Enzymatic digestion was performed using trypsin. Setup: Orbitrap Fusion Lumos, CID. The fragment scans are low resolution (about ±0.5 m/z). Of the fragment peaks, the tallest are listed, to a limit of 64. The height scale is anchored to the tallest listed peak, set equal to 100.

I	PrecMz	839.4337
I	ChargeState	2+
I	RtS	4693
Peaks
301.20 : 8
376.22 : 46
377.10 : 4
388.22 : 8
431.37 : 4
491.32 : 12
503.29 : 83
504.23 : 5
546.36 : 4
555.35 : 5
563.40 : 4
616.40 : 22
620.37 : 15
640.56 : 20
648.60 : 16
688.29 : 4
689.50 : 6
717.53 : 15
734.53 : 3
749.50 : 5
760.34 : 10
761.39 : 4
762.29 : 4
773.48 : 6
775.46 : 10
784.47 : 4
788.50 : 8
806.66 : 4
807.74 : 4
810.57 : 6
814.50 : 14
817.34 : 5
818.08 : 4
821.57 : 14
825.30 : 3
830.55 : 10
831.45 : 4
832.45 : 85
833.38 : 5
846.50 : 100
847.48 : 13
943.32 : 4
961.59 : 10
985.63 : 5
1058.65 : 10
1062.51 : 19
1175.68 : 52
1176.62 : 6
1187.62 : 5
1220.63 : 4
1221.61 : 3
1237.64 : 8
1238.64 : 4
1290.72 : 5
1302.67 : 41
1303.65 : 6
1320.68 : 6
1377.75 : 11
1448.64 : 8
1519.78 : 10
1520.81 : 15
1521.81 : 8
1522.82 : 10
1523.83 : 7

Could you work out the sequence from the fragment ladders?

For precursor m/z 839.4337 and charge 2+: neutral mass 1676.853 Da.

The y series goes from the C-terminus, and its starting value is water plus a proton (19.018):
y1 376.22: +357.20 = K(+229.16)
y2 491.32: +115.10 = D
y3 620.37: +129.05 = E
y4 749.50: +129.13 = E
y5 846.50: +97.00 = P
y6 961.59: +115.09 = D
y7 1062.51: +100.92 = T
y8 1175.68: +113.17 = L/I
y9 1290.72: +115.04 = D
y10 1377.75: +87.03 = S
From the last y ion up to MH+: 300.11 = A with the terminal +229.16

b ladder, starting at 1.007 for a proton, read from the N-terminus:
b1 301.20: +300.19 = A with the terminal +229.16
b2 388.22: +87.02 = S
b3 503.29: +115.07 = D
b4 616.40: +113.11 = L/I
b5 717.53: +101.13 = T
b6 832.45: +114.92 = D
b8 1058.65: +226.20 = a gap that may be E + P, or L/I + L/I (this step gives no order)
b9 1187.62: +128.97 = E
b10 1302.67: +115.05 = D
Gap from the last b ion to MH+ - H2O: 357.18 = K(+229.16)

Peptide match [TMT6plex]-ASDITDPEEDK[TMT6plex]; calc. mass 1676.851 Da. The mass differences alone cannot distinguish L from I.

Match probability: 99%
Ion assignments: 301.20 -> b1; 376.22 -> y1; 377.10 -> y1 iso1; 388.22 -> b2; 491.32 -> y2; 503.29 -> b3; 504.23 -> b3 iso1; 616.40 -> b4; 620.37 -> y3; 717.53 -> b5; 749.50 -> y4; 814.50 -> b6-H2O; 830.55 -> precursor-H2O 2+; 832.45 -> b6; 833.38 -> b6 iso1; 846.50 -> y5; 847.48 -> y5 iso1; 961.59 -> y6; 1058.65 -> b8; 1062.51 -> y7; 1175.68 -> y8; 1176.62 -> y8 iso1; 1187.62 -> b9; 1290.72 -> y9; 1302.67 -> b10; 1303.65 -> b10 iso1; 1377.75 -> y10